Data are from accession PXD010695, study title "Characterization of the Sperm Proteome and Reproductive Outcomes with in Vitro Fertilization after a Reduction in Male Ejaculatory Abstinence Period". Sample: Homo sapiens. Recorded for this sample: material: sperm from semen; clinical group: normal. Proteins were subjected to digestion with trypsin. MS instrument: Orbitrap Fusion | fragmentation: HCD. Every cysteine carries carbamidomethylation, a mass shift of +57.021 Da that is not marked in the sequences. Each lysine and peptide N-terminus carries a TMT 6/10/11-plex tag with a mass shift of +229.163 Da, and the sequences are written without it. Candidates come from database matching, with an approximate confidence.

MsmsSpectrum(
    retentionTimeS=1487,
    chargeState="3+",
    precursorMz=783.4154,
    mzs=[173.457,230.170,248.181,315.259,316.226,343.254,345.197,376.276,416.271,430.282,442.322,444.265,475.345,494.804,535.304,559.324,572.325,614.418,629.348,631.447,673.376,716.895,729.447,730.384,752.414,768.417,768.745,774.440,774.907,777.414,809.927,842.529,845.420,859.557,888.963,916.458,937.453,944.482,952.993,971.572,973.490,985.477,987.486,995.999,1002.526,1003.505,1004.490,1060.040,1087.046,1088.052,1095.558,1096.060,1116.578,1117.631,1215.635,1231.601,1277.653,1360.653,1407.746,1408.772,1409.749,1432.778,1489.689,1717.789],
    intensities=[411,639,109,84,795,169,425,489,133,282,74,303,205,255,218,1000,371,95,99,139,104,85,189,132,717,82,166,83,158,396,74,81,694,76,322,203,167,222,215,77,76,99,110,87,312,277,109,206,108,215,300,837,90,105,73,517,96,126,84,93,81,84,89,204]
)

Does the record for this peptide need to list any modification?
No, none to report.

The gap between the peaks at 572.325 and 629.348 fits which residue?
Observed difference: 57.023. Matching residue: glycine (G). Residue mass: 57.021.

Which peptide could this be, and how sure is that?
DVQGTDASLDEELDRVK (0.99)

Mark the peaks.
whole tag at 230.17, y3(2+) at 316.23, b1 at 345.20, y1 at 376.28, a2 at 416.27, y5(2+) at 430.28, b2 at 444.27, y2 at 475.35, y6(2+) at 494.80, y7(2+) at 559.32, b3 at 572.33, y3-NH3 at 614.42, b4 at 629.35, y3 at 631.45, y9(2+) at 673.38, y10(2+) at 716.90, y4-NH3 at 729.45, y11(2+) at 752.41, p-H2O(3+) at 777.41, y12(2+) at 809.93, y5-NH3 at 842.53, b6 at 845.42, y5 at 859.56, y14(2+) at 888.96, b7 at 916.46, b15(2+) at 937.45, y15-NH3(2+) at 944.48, y15(2+) at 952.99, y6-NH3 at 971.57, b8-H2O at 985.48, y16(2+) at 1002.53, b9 at 1116.58, y8-NH3 at 1215.64, b10 at 1231.60, b11 at 1360.65, y10 at 1432.78, b12 at 1489.69, b14 at 1717.79